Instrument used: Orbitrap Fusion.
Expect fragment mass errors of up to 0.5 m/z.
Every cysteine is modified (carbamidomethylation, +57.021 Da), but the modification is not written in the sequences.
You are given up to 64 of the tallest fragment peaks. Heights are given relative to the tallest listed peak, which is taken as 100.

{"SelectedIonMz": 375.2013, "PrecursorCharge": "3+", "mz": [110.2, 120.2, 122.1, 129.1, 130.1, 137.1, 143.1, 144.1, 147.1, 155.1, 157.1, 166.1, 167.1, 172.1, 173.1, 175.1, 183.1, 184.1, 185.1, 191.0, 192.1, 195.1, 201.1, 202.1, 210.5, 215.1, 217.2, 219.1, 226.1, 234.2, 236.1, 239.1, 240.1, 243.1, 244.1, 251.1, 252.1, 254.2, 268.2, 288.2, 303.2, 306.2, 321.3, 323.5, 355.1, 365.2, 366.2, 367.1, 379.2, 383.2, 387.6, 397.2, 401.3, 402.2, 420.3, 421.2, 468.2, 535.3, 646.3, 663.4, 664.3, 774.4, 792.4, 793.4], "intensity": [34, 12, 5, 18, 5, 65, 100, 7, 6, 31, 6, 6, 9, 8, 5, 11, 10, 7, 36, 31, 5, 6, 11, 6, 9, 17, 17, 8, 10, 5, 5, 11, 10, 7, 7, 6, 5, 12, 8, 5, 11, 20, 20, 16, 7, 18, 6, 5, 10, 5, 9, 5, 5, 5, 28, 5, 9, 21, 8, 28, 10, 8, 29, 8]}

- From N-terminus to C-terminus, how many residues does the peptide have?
  The peptide has 9 residues.

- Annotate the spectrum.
  y1	185.1
y2	321.3
y3	420.3
y4	535.3
y4²⁺	268.2
y5	663.4
y6	792.4
b2	219.1
b2²⁺	110.2
y1-H2O	167.1
y2-H2O	303.2
y5-NH3	646.3
y6-H2O	774.4
b2-H2O	201.1
a2	191.0
y3 13C	421.2
y5 13C	664.3
y6 13C	793.4

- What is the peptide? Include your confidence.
  SMIEQDVK(+8.01)R(+10.01), near certain

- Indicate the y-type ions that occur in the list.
  y1, y2, y3, y4, y5 and y6.

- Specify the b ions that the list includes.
  b2.

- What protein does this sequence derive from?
  TBC1 domain family member 5 (TBC1D5, Q92609), residues 161 to 169.